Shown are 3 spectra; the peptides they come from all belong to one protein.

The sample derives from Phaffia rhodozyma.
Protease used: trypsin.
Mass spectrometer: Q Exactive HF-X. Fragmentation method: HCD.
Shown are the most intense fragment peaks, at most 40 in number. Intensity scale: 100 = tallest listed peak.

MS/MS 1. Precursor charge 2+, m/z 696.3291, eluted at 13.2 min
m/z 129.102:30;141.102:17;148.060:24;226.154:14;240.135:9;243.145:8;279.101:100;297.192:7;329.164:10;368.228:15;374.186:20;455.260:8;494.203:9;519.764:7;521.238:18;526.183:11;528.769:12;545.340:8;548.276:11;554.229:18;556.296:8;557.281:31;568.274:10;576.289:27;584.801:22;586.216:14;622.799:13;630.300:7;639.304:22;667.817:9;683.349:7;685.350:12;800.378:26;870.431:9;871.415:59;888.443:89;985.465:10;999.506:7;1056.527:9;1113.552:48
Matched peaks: 148.060 (y1) | 226.154 (b2) | 240.135 (int. PAA) | 279.101 (y2) | 297.192 (b3) | 368.228 (b4) | 374.186 (int. K[GG]M) | 455.260 (b5) | 521.238 (y3) | 548.276 (b10-H2O 2+) | 557.281 (b10 2+) | 622.799 (b11 2+) | 685.350 (b7) | 800.378 (b8) | 871.415 (b9) | 1113.552 (b10)
Best match: KPAASTEDAK[GG]ME
Posterior probability: 99%
Not ruled out: none in contention

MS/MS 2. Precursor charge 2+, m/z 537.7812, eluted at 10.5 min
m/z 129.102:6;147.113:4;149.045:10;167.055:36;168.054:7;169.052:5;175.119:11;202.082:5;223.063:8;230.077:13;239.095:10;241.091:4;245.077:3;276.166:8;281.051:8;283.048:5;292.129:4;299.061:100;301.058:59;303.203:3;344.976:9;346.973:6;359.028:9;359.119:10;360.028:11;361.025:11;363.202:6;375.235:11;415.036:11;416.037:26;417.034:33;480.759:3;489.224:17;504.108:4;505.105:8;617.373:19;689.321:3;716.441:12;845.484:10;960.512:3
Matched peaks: 175.119 (y1) | 202.082 (a2) | 230.077 (b2) | 276.166 (y2) | 359.119 (b3) | 375.235 (y3) | 480.759 (y7 2+) | 617.373 (y4) | 716.441 (y5) | 845.484 (y6) | 960.512 (y7)
Best match: NDEVK[GG]VTR
Posterior probability: 99%
Not ruled out: none in contention

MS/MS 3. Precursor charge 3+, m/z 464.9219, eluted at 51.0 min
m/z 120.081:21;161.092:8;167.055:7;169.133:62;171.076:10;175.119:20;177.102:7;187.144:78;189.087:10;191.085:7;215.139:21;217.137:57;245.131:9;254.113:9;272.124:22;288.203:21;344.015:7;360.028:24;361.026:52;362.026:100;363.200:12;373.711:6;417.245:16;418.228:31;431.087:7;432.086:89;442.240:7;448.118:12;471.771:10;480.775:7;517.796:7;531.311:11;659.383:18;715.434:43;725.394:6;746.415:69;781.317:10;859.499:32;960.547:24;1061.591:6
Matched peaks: 175.119 (y1) | 217.137 (a2) | 245.131 (b2) | 288.203 (y2) | 373.711 (y5 2+) | 417.245 (y3) | 471.771 (y7-H2O 2+) | 480.775 (y7 2+) | 659.383 (y4) | 746.415 (y5) | 859.499 (y6) | 960.547 (y7) | 1061.591 (y8)
Best match: IMSTTLSK[GG]ELR
Posterior probability: 99%
Not ruled out: none in contention

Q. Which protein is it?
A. Ribosomal protein l24 (A0A0F7SYS0).

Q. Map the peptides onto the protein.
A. IMSTTLSKELR (29-39), NDEVKVTR (52-59), KPAASTEDAKME (124-135).

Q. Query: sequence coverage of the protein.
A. Together they cover 31 out of 135 residues (23%).